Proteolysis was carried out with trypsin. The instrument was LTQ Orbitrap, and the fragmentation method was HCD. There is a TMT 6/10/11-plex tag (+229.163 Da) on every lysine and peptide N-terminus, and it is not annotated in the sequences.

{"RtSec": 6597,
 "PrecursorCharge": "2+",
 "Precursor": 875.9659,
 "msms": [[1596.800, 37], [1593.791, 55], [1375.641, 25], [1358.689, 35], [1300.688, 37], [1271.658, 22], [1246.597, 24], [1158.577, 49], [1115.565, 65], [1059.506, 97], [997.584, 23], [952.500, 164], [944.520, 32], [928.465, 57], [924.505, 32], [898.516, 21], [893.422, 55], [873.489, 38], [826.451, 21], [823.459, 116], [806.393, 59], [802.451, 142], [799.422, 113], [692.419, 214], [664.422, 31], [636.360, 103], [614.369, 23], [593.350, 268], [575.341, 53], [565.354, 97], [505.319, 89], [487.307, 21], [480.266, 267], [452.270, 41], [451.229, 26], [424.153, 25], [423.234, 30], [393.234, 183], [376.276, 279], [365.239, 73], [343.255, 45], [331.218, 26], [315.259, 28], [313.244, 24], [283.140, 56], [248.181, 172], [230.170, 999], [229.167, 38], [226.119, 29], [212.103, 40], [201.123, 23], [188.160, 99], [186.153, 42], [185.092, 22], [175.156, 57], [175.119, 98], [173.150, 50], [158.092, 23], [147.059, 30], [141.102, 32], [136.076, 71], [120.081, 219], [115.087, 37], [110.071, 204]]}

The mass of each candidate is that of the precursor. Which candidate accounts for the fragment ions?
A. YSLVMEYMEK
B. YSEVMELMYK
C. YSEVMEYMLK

The answer is A. Matches among the b and y ions: 18 for A, 6 for B and 6 for C.

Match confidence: very strong, 99%
Ions assigned:
* 136.08 = imm(Y)
* 201.12 = internal SL
* 230.17 = whole tag
* 365.24 = a1
* 376.28 = y1
* 393.23 = b1
* 424.15 = internal MEY
* 452.27 = a2
* 480.27 = b2
* 487.31 = y2-18
* 505.32 = y2
* 565.35 = a3
* 575.34 = b3-18
* 593.35 = b3
* 636.36 = y3
* 664.42 = a4
* 692.42 = b4
* 799.42 = y4
* 823.46 = b5
* 924.51 = a6
* 928.47 = y5
* 952.50 = b6
* 1059.51 = y6
* 1115.57 = b7
* 1158.58 = y7
* 1246.60 = b8
* 1271.66 = y8
* 1358.69 = y9
* 1375.64 = b9